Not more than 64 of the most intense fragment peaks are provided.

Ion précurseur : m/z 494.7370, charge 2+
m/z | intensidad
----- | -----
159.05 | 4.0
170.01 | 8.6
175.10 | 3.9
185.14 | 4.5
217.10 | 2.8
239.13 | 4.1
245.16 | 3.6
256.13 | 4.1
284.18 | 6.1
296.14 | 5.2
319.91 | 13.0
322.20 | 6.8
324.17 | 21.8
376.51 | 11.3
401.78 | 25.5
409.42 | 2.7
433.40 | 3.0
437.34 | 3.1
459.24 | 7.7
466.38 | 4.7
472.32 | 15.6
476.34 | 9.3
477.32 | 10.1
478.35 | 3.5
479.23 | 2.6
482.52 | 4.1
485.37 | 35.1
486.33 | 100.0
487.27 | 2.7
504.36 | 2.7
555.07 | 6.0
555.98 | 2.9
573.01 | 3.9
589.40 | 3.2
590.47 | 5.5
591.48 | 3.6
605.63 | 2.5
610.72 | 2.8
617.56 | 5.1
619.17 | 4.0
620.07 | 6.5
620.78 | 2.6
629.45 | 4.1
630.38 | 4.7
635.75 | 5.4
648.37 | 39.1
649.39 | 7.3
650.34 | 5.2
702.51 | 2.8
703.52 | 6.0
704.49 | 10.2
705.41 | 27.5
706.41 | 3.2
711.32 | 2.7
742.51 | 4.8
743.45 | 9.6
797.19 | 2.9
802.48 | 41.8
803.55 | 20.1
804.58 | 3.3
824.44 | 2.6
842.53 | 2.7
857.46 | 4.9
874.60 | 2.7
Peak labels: y1+ 175.10 | y2+ 322.20 | y3+ 485.37 | y4+ 648.37 | y5+ 705.41 | y6+ 802.48 | y6++ 401.78 | b2+ 284.18 | b4+ 504.36 | y4-H2O+ 630.38 | b3-NH3+ 324.17 | a2+ 256.13 | a4+ 476.34 | y5+ M+1 706.41 | y6+ M+1 803.55
Best hit: WPGYYFR
Chance of being right: 0.99
Mods: none | Calculated monoisotopic mass: 987.4603 Da | Intensity explained: 42% | Observed mass: 987.459 Da | Order not shown by the fragments: none

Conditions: Conditions of this sample: run type: fraction series; organism: Methanosaeta and Candidatus Velamenicoccus archaeovorus (enrichment culture); material: cells; medium: methanogenic medium with limonene as carbon source; extract: 10 000 S pellet (10kS cells); fraction: gel slice 04. The proteins had been digested by trypsin. MS instrument: LTQ Orbitrap Velos | fragmentation: CID. Expect fragment mass errors of up to 0.5 m/z.